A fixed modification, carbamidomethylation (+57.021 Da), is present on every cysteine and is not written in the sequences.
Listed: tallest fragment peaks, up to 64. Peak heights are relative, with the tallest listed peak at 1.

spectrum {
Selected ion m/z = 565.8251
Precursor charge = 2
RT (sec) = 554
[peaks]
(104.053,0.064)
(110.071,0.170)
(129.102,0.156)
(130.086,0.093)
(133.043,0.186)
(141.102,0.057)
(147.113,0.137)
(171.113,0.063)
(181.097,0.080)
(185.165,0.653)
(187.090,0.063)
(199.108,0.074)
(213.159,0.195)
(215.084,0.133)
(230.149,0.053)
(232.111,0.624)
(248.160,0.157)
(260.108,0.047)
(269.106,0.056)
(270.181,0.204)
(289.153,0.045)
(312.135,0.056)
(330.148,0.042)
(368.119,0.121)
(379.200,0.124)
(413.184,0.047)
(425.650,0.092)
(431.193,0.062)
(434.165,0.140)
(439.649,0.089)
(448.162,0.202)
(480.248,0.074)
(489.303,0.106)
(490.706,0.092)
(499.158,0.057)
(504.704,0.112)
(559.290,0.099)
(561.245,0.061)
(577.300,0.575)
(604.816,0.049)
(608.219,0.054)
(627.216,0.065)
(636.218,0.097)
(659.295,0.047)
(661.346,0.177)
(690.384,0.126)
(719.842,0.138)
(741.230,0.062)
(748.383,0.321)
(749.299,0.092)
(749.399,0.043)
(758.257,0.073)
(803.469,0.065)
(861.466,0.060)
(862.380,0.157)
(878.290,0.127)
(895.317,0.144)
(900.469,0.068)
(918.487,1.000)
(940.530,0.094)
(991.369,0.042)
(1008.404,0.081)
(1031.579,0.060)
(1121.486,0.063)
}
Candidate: VIGLSGDTQLK
Chance of being right: 0.99
Modified residues: none
Precursor mass error: +1.2 ppm
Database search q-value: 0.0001
What each peak is: y1-18 129.102; y1-17 130.086; y1 147.113; a2 185.165; b2 213.159; b3 270.181; y4 489.303; y6 661.346; y7 748.383; y8 861.466; y9-18 900.469; y9 918.487; y10 1031.579

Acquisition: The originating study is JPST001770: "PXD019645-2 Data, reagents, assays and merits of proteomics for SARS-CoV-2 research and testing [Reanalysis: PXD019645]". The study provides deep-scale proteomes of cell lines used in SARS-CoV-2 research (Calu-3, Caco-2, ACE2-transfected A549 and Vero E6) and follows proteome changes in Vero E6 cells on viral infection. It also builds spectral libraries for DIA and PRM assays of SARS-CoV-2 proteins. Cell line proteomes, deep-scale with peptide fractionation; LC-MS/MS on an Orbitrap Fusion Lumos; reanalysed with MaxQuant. Digestion was done with trypsin. The instrument was Orbitrap Fusion Lumos.